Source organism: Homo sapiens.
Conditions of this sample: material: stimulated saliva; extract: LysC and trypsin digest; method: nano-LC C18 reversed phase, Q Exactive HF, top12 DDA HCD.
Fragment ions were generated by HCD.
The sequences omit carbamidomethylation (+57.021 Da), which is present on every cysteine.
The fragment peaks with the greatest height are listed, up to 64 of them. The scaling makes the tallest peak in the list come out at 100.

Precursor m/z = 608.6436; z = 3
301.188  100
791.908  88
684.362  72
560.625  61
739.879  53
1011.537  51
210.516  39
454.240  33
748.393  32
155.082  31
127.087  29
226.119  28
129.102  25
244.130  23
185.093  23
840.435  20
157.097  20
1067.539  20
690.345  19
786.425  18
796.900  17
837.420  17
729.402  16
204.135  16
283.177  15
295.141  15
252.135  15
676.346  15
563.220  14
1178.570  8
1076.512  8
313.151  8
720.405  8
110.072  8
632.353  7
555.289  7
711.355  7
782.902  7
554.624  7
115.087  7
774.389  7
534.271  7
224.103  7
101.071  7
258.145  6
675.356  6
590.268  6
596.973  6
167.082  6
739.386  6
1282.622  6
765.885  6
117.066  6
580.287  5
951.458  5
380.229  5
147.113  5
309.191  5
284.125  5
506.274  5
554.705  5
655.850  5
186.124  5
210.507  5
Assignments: 101.07 (immonium Q), 110.07 (immonium H), 117.07 (a2+), 127.09 (internal GP-CO), 129.10 (y1-H2O+), 147.11 (y1+), 155.08 (internal GP), 157.10 (internal SP-CO), 167.08 (internal SP-H2O), 185.09 (internal SP), 186.12 (y2-H2O+), 204.14 (y2+), 224.10 (b3-H2O+), 226.12 (internal PQ), 252.14 (internal GPP), 283.18 (y3-H2O+), 295.14 (internal PSQ-H2O), 301.19 (y3+), 313.15 (internal PSQ), 506.27 (y10++), 560.63 (y17+++), 632.35 (y6+), 655.85 (y13++), 684.36 (y14++), 729.40 (y7+), 739.88 (y15-NH3++), 748.39 (y15++), 782.90 (y16-H2O++), 786.43 (y8+), 791.91 (y16++), 840.44 (y17++), 1011.54 (y10+)
First choice: GSPSQGGNKPQGPPPHPGK
Confidence: very strong, 99%
Mods: none
Monoisotopic mass: 1822.9074 Da
Precursor neutral mass: 1822.909 Da